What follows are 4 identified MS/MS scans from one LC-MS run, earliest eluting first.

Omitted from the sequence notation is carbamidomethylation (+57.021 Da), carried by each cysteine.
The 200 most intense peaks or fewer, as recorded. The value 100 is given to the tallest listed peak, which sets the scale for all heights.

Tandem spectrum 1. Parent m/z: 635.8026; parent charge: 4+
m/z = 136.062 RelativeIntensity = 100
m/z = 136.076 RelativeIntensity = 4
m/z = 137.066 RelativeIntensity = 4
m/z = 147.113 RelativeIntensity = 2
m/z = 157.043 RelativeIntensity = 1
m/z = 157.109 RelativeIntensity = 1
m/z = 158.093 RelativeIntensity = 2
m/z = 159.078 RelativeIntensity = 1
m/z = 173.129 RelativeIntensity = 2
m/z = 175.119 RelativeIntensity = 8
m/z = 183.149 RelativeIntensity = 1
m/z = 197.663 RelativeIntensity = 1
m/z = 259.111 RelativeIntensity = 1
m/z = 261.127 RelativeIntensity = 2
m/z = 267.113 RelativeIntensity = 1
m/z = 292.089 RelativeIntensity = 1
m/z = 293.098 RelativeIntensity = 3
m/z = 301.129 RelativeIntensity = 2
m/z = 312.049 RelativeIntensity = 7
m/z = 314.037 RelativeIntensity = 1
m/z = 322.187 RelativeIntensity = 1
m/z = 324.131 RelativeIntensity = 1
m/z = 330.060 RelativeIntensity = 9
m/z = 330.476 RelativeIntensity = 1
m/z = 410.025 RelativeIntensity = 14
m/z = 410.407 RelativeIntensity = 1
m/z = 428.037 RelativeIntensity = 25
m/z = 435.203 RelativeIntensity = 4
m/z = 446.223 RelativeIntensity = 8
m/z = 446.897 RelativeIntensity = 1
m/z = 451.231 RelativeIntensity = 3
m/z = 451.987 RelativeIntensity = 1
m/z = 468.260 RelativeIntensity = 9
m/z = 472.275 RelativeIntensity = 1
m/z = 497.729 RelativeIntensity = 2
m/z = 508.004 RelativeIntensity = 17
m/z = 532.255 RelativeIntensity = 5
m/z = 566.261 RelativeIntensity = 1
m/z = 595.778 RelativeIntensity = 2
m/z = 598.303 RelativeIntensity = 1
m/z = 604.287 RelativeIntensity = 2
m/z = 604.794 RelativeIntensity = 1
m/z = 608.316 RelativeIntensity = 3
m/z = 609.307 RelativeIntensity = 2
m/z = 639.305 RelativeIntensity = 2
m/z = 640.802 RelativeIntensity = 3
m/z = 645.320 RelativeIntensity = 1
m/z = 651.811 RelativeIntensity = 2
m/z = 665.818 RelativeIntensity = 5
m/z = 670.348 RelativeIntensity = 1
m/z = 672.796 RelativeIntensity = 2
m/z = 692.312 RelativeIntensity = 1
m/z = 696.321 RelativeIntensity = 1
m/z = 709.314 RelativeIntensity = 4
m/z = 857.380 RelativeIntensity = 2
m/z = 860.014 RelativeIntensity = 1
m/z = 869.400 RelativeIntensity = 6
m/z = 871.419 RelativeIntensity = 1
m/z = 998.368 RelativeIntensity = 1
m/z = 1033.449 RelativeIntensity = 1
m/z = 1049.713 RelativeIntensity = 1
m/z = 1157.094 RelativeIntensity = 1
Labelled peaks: 175.119 is y1 +R; 322.187 is y2 +F; 451.231 is y3 +E; 566.261 is y4 +D; 532.255 is y8++; 608.316 is b6; 665.818 is b12++; 157.109 is y1-H2O; 158.093 is y1-NH3; 136.076 is imm. Y
Likeliest peptide: APRPGEVHGEHYFFVNHDEFR (prob. 90%)

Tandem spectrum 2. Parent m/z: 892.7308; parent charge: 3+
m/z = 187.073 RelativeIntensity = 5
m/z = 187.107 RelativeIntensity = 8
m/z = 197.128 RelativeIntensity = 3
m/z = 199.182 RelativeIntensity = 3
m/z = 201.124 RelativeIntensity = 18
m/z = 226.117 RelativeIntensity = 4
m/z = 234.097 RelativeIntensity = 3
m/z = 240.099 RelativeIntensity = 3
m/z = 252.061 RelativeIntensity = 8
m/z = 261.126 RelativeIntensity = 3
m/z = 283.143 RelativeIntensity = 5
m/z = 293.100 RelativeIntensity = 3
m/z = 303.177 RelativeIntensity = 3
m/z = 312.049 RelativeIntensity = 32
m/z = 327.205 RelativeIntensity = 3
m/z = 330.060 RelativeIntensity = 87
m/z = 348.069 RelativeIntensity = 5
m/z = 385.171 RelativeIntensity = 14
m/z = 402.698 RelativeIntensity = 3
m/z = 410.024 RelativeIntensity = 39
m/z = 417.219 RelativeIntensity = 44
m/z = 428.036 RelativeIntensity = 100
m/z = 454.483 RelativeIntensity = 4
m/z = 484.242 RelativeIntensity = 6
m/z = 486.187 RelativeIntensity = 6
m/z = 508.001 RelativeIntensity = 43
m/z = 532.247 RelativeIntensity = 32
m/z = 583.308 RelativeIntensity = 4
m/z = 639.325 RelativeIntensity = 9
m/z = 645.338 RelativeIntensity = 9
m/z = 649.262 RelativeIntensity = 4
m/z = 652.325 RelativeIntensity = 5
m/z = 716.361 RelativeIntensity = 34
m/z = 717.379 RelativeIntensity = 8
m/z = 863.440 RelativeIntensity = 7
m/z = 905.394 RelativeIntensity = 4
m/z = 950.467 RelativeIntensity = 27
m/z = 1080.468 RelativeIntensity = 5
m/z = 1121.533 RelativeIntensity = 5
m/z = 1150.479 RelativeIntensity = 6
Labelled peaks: 303.177 is y2 +QR; 417.219 is y3 +N; 532.247 is y4 +D; 645.338 is y5 +I; 716.361 is y6 +A; 863.440 is y7 +F; 950.467 is y8 +S; 201.124 is b2 +VT; 1080.468 is y9-NH3; 385.171 is b4-H2O; 484.242 is b5-H2O; 583.308 is b6-H2O
Likeliest peptide: VTDSVVSVDSDVECSM[Oxidation]SFAIDNQR (prob. 90%)

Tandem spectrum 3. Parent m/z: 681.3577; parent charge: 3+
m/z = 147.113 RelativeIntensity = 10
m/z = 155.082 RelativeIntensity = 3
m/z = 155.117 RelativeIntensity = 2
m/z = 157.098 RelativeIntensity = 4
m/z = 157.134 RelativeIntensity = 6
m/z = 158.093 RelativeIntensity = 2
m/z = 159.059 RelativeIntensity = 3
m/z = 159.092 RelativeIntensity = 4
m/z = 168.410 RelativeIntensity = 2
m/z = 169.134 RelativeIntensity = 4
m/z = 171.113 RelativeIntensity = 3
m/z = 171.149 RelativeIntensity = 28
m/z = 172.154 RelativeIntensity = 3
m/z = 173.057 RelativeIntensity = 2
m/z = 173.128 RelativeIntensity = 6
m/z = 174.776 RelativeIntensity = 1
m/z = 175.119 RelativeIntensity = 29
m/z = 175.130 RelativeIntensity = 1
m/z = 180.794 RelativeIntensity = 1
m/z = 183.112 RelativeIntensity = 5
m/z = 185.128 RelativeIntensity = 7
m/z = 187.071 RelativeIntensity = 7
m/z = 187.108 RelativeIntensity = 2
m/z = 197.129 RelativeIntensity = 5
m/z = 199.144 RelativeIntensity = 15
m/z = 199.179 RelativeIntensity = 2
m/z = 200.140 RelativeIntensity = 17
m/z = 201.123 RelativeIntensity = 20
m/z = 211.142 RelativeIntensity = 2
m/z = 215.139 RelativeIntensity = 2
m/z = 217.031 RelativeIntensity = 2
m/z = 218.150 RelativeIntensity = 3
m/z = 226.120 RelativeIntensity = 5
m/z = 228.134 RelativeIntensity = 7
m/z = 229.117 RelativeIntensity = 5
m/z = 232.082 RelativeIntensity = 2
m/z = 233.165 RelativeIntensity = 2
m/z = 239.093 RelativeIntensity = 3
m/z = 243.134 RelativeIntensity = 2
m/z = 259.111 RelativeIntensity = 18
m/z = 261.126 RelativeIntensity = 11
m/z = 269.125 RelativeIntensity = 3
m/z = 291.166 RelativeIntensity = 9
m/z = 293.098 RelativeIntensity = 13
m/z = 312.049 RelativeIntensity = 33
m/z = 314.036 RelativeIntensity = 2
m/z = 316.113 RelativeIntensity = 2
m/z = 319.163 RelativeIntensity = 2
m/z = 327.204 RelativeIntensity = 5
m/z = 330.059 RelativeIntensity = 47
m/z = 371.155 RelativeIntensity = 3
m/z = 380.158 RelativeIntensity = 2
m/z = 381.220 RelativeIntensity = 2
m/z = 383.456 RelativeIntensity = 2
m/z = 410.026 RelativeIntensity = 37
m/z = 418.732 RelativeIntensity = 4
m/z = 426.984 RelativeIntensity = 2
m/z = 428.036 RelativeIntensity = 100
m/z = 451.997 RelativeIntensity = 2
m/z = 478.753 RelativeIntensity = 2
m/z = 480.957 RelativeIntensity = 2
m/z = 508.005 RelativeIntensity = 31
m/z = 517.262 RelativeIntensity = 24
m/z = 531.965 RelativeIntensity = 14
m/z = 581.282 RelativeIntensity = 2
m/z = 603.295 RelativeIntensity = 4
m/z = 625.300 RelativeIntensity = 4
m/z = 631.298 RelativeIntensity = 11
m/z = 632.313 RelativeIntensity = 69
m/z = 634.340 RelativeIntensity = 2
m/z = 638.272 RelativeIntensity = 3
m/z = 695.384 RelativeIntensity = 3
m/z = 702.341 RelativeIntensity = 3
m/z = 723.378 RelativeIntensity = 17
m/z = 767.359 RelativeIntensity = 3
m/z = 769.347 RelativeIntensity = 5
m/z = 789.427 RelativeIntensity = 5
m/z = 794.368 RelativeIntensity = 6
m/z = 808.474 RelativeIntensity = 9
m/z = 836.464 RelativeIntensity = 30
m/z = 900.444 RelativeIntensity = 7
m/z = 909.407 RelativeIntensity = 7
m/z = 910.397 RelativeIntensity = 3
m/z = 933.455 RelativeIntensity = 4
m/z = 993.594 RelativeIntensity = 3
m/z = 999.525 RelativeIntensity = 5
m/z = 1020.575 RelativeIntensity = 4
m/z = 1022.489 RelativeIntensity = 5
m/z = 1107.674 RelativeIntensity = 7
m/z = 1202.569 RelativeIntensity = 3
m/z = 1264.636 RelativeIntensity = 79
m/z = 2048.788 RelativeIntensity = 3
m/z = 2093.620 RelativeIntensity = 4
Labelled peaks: 147.113 is y1 +K; 319.163 is y3 +GD; 517.262 is y5 +PT; 631.298 is y6 +N; 794.368 is y7 +Y; 909.407 is y8 +D; 1022.489 is y9 +L; 723.378 is b7; 836.464 is b8 +L; 418.732 is b8++; 1020.575 is b10 +LA; 695.384 is a7
Likeliest peptide: GSERPPVLLALDYNPTGDK (prob. 90%)

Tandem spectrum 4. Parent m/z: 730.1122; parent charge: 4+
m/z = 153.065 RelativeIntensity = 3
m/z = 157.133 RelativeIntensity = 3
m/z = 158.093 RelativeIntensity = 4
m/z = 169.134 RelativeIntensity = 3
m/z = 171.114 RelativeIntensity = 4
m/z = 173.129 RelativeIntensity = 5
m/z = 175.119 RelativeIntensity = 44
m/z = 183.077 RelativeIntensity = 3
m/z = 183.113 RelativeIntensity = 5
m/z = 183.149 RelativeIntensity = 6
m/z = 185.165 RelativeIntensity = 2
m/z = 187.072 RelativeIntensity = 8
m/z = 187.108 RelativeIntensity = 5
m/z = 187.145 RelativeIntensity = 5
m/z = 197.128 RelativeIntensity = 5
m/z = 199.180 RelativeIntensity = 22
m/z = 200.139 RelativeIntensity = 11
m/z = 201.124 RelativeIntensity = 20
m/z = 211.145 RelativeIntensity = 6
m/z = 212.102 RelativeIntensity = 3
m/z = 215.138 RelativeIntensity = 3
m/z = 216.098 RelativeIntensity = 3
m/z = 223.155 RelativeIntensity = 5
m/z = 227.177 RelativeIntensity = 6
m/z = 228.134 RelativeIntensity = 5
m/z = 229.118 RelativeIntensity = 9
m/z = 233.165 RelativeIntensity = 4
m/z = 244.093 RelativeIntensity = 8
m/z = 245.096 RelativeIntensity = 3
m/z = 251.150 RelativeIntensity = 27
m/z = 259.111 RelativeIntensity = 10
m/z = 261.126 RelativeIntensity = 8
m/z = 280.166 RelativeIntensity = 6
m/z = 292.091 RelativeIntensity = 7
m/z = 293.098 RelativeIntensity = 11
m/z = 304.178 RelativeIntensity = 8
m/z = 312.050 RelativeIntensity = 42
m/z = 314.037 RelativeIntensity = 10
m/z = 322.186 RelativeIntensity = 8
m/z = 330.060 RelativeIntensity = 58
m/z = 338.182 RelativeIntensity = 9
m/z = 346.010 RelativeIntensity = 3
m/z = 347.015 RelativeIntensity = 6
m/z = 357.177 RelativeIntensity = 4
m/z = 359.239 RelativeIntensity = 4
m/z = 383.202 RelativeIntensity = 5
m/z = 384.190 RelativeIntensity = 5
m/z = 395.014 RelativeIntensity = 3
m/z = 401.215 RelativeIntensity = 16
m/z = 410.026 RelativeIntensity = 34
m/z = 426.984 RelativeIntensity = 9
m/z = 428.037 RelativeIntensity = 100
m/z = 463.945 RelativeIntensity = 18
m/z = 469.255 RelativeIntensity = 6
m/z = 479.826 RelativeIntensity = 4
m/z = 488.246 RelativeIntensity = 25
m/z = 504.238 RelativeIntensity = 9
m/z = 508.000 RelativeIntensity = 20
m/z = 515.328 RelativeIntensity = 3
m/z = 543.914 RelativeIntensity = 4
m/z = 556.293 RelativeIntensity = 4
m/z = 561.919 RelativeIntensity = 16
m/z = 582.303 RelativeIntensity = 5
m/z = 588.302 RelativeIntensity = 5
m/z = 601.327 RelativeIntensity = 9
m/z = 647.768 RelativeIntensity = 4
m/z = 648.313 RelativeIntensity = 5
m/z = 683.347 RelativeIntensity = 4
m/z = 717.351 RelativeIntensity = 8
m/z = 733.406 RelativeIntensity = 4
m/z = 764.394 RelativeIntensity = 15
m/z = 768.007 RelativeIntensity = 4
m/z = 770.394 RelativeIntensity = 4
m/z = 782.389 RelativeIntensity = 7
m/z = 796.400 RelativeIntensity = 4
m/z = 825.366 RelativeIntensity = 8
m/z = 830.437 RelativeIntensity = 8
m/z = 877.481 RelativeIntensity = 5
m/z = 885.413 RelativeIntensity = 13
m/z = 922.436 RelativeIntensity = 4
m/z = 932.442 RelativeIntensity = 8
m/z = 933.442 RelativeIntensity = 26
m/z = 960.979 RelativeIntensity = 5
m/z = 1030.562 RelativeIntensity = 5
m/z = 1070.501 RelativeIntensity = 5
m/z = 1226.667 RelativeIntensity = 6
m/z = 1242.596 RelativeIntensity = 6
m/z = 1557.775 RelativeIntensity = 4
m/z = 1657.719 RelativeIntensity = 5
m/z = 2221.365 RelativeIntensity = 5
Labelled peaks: 175.119 is y1 +R; 359.239 is y3 +AI; 648.313 is y5 +CE; 933.442 is y8 +GVE; 1070.501 is y9 +H; 1242.596 is y11 +TA; 782.389 is y14++ +AHL; 251.150 is b2 +HL; 322.186 is b3 +A; 469.255 is b4 +F; 556.293 is b5 +S; 770.394 is b7 +VD; 885.413 is b8 +D; 158.093 is y1-NH3; 304.178 is b3-H2O; 223.155 is a2
Likeliest peptide: HLAFSVDDIDAAVAHLTAHGVECEAIR (prob. 99%)

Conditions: Enzyme used for proteolysis: trypsin.